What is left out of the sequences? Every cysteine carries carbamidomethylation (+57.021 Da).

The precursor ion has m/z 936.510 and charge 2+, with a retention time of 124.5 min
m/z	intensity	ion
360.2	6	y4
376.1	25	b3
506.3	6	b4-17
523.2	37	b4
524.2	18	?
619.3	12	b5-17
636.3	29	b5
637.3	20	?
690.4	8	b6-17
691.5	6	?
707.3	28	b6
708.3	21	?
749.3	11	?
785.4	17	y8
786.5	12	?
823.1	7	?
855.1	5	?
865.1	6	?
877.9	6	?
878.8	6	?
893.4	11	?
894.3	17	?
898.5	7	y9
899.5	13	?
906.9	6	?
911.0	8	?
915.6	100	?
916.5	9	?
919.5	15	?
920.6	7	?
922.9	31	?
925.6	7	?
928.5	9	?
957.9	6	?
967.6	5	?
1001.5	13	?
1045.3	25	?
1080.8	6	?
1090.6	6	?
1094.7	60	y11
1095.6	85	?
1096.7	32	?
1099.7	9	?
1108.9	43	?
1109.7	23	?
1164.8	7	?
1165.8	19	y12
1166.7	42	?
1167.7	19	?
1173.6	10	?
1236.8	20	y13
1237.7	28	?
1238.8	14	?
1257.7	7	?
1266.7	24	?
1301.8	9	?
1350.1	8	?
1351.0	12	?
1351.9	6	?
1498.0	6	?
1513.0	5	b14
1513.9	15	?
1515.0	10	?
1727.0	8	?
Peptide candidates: {"[Carbamyl]-GQFFLAAPVLGRPDAAAK": "40%"}

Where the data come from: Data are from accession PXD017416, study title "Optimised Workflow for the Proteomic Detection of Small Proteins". This sample is of Bacillus subtilis subsp. subtilis str. 168 origin. The sample: strain: 168 trp+; material: cells; extract: Lys-C digest; method: LTQ Orbitrap Elite, CID. The data were collected using CID fragmentation. Fragment masses are of low resolution, good to about 0.5 m/z.